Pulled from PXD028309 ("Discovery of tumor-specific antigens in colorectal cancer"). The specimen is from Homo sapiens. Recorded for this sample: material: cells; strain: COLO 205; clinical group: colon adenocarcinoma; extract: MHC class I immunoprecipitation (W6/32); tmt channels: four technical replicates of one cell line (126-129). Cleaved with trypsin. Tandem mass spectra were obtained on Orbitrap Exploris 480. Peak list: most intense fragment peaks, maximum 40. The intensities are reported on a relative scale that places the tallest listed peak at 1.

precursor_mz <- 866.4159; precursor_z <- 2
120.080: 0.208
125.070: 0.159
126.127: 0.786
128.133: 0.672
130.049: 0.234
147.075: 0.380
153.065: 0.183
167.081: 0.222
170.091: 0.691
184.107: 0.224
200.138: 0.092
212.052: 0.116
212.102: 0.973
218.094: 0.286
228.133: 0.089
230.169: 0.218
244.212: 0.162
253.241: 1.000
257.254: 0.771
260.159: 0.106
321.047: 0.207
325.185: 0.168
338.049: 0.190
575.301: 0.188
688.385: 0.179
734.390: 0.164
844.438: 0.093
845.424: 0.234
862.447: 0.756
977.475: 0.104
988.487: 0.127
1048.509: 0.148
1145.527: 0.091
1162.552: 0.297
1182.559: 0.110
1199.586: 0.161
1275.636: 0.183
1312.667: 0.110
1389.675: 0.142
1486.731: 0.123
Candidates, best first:
1) ESQKPQGGILADDM(+15.99)GLG (tentative)
Neutral mass: 1730.817 Da
Fragment matches: 228.133 = y3-H2O, 977.475 = y10, 1145.527 = y12-NH3, 1162.552 = y12